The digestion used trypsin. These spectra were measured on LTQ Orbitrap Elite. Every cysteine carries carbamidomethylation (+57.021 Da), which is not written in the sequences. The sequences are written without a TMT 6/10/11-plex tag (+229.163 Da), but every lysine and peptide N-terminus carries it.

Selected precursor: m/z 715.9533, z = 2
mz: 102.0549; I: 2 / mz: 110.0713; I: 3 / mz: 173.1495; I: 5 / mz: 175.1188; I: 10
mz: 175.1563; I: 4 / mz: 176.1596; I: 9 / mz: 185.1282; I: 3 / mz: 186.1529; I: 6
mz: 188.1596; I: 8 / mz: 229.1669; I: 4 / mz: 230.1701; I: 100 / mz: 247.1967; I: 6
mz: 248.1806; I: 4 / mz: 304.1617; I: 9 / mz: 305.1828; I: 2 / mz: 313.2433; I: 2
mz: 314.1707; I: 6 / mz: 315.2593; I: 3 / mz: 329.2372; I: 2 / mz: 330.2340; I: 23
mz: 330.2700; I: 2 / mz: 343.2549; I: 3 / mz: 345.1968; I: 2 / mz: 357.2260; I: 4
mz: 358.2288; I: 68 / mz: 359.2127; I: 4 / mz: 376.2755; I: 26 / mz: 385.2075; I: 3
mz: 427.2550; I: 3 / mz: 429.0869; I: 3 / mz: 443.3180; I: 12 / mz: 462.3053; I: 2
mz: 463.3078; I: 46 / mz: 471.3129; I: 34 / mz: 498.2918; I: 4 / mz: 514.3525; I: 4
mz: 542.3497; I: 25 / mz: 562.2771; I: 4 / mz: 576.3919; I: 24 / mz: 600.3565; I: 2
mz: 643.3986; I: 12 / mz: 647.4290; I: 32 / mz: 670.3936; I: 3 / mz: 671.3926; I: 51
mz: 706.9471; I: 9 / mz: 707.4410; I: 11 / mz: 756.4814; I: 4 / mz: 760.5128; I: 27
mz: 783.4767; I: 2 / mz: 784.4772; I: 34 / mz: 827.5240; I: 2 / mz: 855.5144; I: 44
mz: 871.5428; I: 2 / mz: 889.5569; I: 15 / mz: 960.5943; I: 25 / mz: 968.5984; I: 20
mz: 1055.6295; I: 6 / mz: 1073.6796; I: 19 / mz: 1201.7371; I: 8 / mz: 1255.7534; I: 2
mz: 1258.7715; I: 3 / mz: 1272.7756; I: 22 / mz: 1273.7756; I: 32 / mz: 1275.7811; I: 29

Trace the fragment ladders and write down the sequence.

The neutral mass is 1429.892 Da for the 2+ precursor at m/z 715.9533.

y series from the C-terminal end, starting value H2O + H+ (19.018):
y1 376.2755: +357.2577 = K(+229.16)
y2 463.3078: +87.0323 = S
y3 576.3919: +113.0841 = L/I
y4 647.4290: +71.0371 = A
y5 760.5128: +113.0838 = L/I
y6 889.5569: +129.0441 = E
y7 960.5943: +71.0374 = A
y8 1073.6796: +113.0853 = L/I
Delta (MH+ - last y): 357.22 = Q with the terminal +229.16

b series, N-terminal residue first, counted from a proton (1.007):
b1 358.2288: +357.2215 = Q with the terminal +229.16
b2 471.3129: +113.0841 = L/I
b3 542.3497: +71.0368 = A
b4 671.3926: +129.0429 = E
b5 784.4772: +113.0846 = L/I
b6 855.5144: +71.0372 = A
b7 968.5984: +113.0840 = L/I
b8 1055.6295: +87.0311 = S
Interval from the last b ion to the full peptide (MH+ less H2O): 357.26 = K(+229.16)

QLAELAISK, calculated mass 1429.891 Da, is the peptide that was matched. Caveat: nothing in these steps tells L from I.

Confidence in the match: 99%
Ion assignments: 102.0549 E immonium, 185.1282 internal LA, 230.1701 tag ion, 314.1707 internal LAE, 330.2340 a1, 358.2288 b1, 376.2755 y1, 385.2075 internal AELA, 427.2550 internal LAEL, 443.3180 a2, 463.3078 y2, 471.3129 b2, 514.3525 a3, 542.3497 b3, 576.3919 y3, 643.3986 a4, 647.4290 y4, 671.3926 b4, 706.9471 p-H2O²⁺, 707.4410 p-NH3²⁺, 756.4814 a5, 760.5128 y5, 784.4772 b5, 827.5240 a6, 855.5144 b6, 871.5428 y6-H2O, 889.5569 y6, 960.5943 y7, 968.5984 b7, 1055.6295 b8, 1073.6796 y8